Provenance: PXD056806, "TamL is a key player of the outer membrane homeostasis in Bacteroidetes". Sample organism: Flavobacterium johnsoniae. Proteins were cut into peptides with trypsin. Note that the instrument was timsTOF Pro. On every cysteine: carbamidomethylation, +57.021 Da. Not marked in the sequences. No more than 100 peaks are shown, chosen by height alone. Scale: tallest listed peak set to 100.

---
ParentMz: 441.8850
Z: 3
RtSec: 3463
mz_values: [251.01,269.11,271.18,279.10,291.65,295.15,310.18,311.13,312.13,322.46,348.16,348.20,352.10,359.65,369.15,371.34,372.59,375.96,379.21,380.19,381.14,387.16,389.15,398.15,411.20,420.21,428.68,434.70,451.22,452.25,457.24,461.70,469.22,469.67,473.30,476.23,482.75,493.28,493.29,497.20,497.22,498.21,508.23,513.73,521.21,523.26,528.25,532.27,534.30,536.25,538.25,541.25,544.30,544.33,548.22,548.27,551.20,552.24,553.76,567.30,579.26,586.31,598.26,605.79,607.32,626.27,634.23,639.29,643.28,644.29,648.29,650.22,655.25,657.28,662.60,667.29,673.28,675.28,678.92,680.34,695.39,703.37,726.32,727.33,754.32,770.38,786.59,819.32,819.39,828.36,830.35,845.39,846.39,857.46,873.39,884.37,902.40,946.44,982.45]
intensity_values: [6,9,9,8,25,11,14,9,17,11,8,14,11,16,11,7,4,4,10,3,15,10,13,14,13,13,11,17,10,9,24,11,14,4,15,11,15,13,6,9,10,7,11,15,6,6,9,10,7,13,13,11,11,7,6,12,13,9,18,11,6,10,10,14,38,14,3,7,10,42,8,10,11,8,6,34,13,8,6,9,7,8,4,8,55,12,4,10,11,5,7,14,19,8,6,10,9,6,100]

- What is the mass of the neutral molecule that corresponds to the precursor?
  The expression (m/z − 1.00728) × 3 evaluates to 1322.633 Da.

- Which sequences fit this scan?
  * LDIHMEQFYK (confidence 99%)

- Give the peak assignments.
  310.18 [y2], 457.24 [y3], 548.27 [y8 2+], 605.79 [y9 2+], 828.36 [y6-NH3], 845.39 [y6], 982.45 [y7]

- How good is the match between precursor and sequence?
  The error is +0.2 ppm, given a calculated m/z of 441.8849.